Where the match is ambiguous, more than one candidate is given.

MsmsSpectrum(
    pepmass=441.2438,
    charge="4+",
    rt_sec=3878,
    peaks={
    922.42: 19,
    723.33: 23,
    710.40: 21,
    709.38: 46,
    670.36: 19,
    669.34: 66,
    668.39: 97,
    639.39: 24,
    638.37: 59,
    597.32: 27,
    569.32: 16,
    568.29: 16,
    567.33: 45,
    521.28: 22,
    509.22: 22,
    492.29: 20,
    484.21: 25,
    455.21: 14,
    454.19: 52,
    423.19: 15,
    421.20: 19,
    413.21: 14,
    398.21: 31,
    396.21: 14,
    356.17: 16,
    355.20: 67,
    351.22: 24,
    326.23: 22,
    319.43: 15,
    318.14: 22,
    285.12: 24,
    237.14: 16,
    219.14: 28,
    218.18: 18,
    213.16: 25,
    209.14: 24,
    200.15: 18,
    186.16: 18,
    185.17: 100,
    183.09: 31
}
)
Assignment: AQFHLPLDMAALVHAK [0.99]
Mods: none | Mass error: +3.7 ppm | Intensity explained: 45% | Bonds covered: 9 of 15
Peaks accounted for: 183.09 b2-NH3, 200.15 b2 or y2-H2O, 218.18 y2, 355.20 y3, 356.17 y3 13C, 421.20 y8++ or y12-H2O+++, 454.19 y4, 455.21 y4 13C, 484.21 b4, 567.33 y5, 568.29 y5 13C, 569.32 a5, 597.32 b5, 638.37 y6, 639.39 y6 13C, 709.38 y7, 710.40 y7 13C, 922.42 b8

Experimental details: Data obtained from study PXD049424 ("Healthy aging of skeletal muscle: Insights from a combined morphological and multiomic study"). Taxon: Homo sapiens. Conditions of this sample: material: skeletal muscle biopsy; clinical group: healthy (no neuromuscular disorder); extract: whole tissue protein lysate, tryptic digest. Proteins were digested with trypsin. The fragmentation method was HCD, and the measurements were made on Orbitrap Fusion Lumos. Fragment tolerance: 0.5 m/z.